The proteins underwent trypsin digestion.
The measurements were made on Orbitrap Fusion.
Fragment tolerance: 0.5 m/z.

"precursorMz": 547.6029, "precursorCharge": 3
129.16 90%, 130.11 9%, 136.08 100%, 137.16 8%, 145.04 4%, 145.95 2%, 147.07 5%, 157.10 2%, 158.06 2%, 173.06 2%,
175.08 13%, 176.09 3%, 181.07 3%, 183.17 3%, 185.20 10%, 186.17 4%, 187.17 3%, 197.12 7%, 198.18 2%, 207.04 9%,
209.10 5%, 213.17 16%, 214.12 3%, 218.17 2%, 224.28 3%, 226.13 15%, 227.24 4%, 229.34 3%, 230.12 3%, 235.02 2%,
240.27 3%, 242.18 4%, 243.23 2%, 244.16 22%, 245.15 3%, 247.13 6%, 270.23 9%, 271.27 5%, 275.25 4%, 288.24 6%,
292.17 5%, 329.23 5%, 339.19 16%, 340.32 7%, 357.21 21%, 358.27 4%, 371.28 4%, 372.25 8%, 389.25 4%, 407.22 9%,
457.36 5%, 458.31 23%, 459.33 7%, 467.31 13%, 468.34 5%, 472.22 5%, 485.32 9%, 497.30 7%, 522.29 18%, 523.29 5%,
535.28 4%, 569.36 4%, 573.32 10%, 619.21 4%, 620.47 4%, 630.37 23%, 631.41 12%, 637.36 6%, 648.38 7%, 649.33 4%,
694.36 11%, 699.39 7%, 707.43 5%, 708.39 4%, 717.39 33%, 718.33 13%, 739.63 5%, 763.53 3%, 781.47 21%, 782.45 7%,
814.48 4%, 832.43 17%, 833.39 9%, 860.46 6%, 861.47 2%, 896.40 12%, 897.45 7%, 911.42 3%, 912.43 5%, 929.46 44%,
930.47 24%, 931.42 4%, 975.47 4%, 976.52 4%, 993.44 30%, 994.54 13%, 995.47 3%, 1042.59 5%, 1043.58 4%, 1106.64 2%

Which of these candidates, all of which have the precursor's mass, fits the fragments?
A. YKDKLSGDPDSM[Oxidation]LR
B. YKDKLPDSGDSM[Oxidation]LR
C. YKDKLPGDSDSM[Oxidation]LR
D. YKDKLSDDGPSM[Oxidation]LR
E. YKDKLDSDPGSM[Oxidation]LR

B. Matched b and y ions by option: 15 for A, 19 for B, 17 for C, 15 for D and 15 for E.

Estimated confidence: confident
Explained peaks:
136.08,immonium Y
157.10,y1-H2O
175.08,y1
270.23,y2-H2O
288.24,y2
292.17,b2
407.22,b3
497.30,y9^2
522.29,y4
523.29,y4 isotope
535.28,b4
630.37,b5-H2O
637.36,y5
648.38,b5
694.36,y6
717.39,a6
781.47,y7
782.45,y7 isotope
860.46,b7
861.47,b7 isotope
896.40,y8
897.45,y8 isotope
929.46,b8-H2O
930.47,b8-H2O isotope
993.44,y9
994.54,y9 isotope